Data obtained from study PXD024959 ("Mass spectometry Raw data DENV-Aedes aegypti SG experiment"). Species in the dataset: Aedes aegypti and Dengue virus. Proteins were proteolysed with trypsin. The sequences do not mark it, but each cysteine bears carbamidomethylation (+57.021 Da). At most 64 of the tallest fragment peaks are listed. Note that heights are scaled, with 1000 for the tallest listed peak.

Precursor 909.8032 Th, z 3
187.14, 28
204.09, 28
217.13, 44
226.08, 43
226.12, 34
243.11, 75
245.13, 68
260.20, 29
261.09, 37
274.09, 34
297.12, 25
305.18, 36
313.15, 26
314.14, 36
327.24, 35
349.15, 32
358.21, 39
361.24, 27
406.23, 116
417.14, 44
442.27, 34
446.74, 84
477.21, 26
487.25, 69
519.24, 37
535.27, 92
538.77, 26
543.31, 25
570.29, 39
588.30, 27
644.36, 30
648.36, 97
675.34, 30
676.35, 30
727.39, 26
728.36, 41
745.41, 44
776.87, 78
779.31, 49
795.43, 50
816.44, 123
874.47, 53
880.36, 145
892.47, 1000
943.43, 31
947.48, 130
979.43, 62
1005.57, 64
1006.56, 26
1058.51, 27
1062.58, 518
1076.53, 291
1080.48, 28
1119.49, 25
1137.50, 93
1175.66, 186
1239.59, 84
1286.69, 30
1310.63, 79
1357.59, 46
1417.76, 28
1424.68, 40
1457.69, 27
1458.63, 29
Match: KVVDTTTAMEYANQLGIPFLETSAK
Posterior probability: 99%
Modifications: none
Molecular formula: C121H195N29O40S
Calculated monoisotopic mass: 2726.3837 Da
Mass error: +1.5 ppm
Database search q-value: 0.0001
Protein's organism: Aedes aegypti
Neutral mass: 2726.388 Da
Labelled peaks: y8 = 892.47 | y10 = 1062.58 | b10 = 1076.53 | y11 = 1175.66 | b9 = 947.48 | b8 = 816.44 | y4 = 406.23 | y6 = 648.36 | y5 = 535.27 | b11 = 1239.59 | y8 2+ = 446.74 | b12 = 1310.63 | b14 2+ = 776.87 | int. NQ = 243.11 | int. PFLE = 487.25 | int. PF = 245.13 | y8-H2O = 874.47 | y7 = 795.43 | b7 = 745.41 | int. PF-CO = 217.13 | b13 = 1424.68 | int. IPF = 358.21 | int. ME = 261.09 | int. ANQ = 314.14 | y3 = 305.18 | b3 = 327.24 | b4 = 442.27 | int. YAN = 349.15 | b6 = 644.36 | int. PFLETS = 675.34 | y12-NH3 = 1286.69 | y13 = 1417.76 | int. PFLET = 588.30 | b10-H2O = 1058.51 | int. YANQ = 477.21 | b7-H2O = 727.39 | b10 2+ = 538.77 | b5 = 543.31